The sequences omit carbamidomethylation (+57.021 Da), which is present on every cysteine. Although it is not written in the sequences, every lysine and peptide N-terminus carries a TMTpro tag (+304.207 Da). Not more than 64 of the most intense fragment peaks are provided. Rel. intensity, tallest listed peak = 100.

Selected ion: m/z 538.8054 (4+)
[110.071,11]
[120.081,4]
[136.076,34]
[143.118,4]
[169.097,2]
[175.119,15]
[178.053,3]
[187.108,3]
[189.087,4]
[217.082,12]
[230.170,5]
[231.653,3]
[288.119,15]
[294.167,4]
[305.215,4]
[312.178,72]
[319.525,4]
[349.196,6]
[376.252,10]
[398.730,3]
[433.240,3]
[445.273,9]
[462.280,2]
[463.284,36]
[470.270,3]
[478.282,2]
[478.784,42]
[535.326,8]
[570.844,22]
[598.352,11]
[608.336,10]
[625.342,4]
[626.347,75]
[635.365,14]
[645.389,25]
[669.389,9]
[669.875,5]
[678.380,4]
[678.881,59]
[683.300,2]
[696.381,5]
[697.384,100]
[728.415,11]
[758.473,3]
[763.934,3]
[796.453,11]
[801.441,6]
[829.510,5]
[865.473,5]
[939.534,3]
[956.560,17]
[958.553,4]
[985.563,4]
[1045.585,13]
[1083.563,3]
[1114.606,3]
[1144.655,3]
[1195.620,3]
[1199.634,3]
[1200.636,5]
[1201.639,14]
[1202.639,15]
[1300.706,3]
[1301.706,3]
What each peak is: {"175.119": "y1 +R", "312.178": "y2 +H", "956.560": "y5 +PKD", "478.784": "y5++", "319.525": "y5+++", "535.326": "y6++ +I", "570.844": "y7++ +A", "635.365": "y8++ +E", "678.881": "y9++ +S", "728.415": "y10++ +V", "763.934": "y11++ +A", "376.252": "b1 +A", "463.284": "b2 +S", "626.347": "b3 +Y", "697.384": "b4 +A", "796.453": "b5 +V", "1083.563": "b8 +SEA", "294.167": "y2-H2O", "939.534": "y5-NH3", "470.270": "y5-NH3++", "669.875": "y9-H2O++", "445.273": "b2-H2O", "608.336": "b3-H2O", "865.473": "b6-H2O", "598.352": "a3", "669.389": "a4", "169.097": "internal VS-H2O", "187.108": "internal VS", "189.087": "internal SE-CO", "217.082": "internal SE", "288.119": "internal SEA", "645.389": "internal PKD", "758.473": "internal IPKD", "110.071": "imm. H", "136.076": "imm. Y", "305.215": "whole tag"}
Hits:
- ASYAVSEAIPKDHR (99%)
Chemical formula: C83[13C]14H156N22[15N]4O28
Calculated mass: 2151.1933 Da
Precursor mass error: -0.4 ppm
Share of listed intensity explained: 83%
Cleavages seen: 11 of 13
From protein: Xaa-Pro aminopeptidase 1 (Xpnpep1, Q6P1B1)
Protein positions: 294-307
Species: Mus musculus
Residues whose order the peaks leave open: P10-D12

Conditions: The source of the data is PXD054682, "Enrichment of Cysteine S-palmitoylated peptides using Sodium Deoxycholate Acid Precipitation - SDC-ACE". Species in the dataset: Acyrthosiphon pisum and Mus musculus. The study introduces SDC-ACE, an enrichment method for S-palmitoylated peptides based on their co-precipitation with sodium deoxycholate under acidic conditions. It is applied to mouse brain, to six mouse tissues compared by TMTpro labelling, and to brains of diabetic db/db mice versus wild type. Recorded for this sample: material: tissue membrane protein fraction (pooled TMT mix of six tissues); tmt channels: kidney, heart, brain, liver, brown adipose tissue, white adipose tissue (2 replicates each), tissue mixture; extract: SDC-ACE enriched de-palmitoylated peptides; method: TMTpro labelling, high pH RP fractionation, Orbitrap Exploris 480, HCD; fraction: high pH fraction 05. Protein cleavage by trypsin. Peptide fragmentation: HCD.